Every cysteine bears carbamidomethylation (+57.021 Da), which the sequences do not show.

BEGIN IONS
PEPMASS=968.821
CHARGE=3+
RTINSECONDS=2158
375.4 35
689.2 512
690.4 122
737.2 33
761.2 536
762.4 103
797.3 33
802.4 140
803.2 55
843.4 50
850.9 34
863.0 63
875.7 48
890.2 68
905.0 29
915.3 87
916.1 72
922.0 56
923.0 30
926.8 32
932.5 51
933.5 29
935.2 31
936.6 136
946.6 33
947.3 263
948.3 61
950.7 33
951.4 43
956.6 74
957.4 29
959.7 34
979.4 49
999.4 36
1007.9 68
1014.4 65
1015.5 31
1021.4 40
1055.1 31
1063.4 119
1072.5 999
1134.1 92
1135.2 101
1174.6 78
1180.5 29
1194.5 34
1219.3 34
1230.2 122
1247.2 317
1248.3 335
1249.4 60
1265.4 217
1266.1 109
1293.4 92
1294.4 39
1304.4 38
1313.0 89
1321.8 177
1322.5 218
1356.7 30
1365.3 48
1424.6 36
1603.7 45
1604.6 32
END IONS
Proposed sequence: ELNSLPADKVLIMCTGSQGEPM(+15.99)AALSR, near certain, 99%
Calculated mass: 2903.4191 Da; Bonds covered: 13 of 26; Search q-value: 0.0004; Protein match: Ribonuclease J (rnj, A0A2T5IRA8); Position in protein: 286-312; Protein's organism: Trichococcus patagoniensis; Residues whose order the peaks leave open: E1-L5, P6-D8, K9-L11, C14-T15, G16-S17, P21-M22, A24-L25, S26-R27
Interpreted peaks:
y19³⁺: 689.2
y7: 761.2
y7 isotope: 762.4
b15²⁺: 843.4
y8: 890.2
b17²⁺: 915.3
y9: 947.3
y9 isotope: 948.3
b9-NH3: 951.4
b18²⁺: 979.4
b19²⁺: 1007.9
b20-H2O²⁺: 1063.4
b20²⁺: 1072.5
y22²⁺: 1174.6
b11: 1180.5
b22²⁺: 1194.5
y12: 1219.3
b23²⁺: 1230.2
b12: 1293.4
b12 isotope: 1294.4
b25-H2O²⁺: 1313.0
b25²⁺: 1321.8
b13: 1424.6

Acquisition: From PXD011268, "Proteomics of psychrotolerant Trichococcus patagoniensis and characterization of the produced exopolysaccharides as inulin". The material is from Trichococcus patagoniensis. Digestion enzyme: trypsin. For these measurements the instrument was LTQ Orbitrap and fragmentation was done by CID. Fragment masses are of low resolution, good to about 0.5 m/z.